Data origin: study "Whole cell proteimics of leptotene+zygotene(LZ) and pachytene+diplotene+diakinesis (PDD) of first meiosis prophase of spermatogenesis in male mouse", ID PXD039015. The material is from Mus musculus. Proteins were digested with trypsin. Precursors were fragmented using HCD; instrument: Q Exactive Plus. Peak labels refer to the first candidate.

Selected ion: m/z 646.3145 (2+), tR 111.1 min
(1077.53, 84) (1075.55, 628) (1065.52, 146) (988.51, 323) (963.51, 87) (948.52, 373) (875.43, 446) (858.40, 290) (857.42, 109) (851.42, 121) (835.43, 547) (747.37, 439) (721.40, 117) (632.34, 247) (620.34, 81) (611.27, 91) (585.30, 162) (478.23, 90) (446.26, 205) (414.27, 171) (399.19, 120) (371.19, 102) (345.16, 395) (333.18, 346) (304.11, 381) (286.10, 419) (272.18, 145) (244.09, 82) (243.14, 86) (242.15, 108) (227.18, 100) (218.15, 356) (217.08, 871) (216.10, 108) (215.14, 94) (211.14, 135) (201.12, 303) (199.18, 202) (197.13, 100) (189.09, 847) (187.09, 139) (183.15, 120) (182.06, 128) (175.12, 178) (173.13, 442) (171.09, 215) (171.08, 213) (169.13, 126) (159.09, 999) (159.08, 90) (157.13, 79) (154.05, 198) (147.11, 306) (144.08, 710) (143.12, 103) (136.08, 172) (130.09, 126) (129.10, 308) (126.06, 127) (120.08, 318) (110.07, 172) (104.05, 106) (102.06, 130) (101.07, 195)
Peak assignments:
| m/z | ion |
|---|---|
| 159.09 | W immonium |
| 217.08 | b2 |
| 189.09 | a2 |
| 1075.55 | y9 |
| 875.43 | y7 |
| 747.37 | y6 |
| 286.10 | b3-H2O |
| 304.11 | b3 |
| 218.15 | y2 |
| 333.18 | y3 |
| 988.51 | y8 |
| 129.10 | y1-H2O |
| 147.11 | y1 |
| 201.12 | y2-NH3 |
| 858.40 | y7-NH3 |
| 632.34 | y5 |
| 446.26 | y4 |
| 101.07 | Q immonium |
| 102.06 | E immonium |
| 130.09 | y1-NH3 |
| 399.19 | b4-H2O |
| 857.42 | y7-H2O |
| 216.10 | internal-QD-CO |
| 242.15 | internal-LQ |
| 244.09 | internal-QD |
Likeliest peptide: SESLQDWLDAK 0.99
Monoisotopic mass: 1290.6092 Da
Error: +4.1 ppm
Explained intensity: 55%
Bonds covered: 9 of 10
Protein: Testis expressed gene 16 (Tex16, F6Z198)
Protein positions: 442-452
Taxon: Mus musculus
Observed mass: 1290.614 Da
Order not fixed by the main ion series: S1-E2
Looks chimeric with: TGWINTSSIWK (2+, m/z 646.84): b2 159.08, b3 345.16, y5 620.34, y7 835.43, y8 948.52